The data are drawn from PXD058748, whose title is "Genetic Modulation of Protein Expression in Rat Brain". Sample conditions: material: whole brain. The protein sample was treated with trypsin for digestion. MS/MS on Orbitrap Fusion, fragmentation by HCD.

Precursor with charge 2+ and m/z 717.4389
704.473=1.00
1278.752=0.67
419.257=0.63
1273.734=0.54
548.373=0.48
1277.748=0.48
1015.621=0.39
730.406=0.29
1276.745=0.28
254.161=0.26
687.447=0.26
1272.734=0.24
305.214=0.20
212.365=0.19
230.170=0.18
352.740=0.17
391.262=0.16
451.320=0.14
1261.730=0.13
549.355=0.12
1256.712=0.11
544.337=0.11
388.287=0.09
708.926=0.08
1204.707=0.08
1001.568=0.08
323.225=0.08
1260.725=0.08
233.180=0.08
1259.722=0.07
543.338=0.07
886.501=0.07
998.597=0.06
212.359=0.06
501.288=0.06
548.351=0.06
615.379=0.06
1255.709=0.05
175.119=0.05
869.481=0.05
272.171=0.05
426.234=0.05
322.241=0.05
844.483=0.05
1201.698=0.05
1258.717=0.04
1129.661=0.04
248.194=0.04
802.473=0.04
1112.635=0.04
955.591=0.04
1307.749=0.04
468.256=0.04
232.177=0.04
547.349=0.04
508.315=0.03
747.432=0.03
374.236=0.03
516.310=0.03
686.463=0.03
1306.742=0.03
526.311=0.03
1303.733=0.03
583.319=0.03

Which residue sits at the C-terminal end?
Lysine (K).

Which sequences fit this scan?
#1 [TMTpro]-NPVDRPK[TMTpro] | near certain

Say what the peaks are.
254.161	int(RP)
305.214	tag ion
391.262	a1+
419.257	b1+
451.320	y1+
468.256	int(PVDR)
508.315	y6++
516.310	b2+
548.373	y2+
615.379	b3+
686.463	y3-H2O+
687.447	y3-NH3+
704.473	y3+
708.926	parent-NH3++
730.406	b4+
802.473	y4-NH3+
869.481	b5-NH3+
886.501	b5+
998.597	y6-NH3+
1015.621	y6+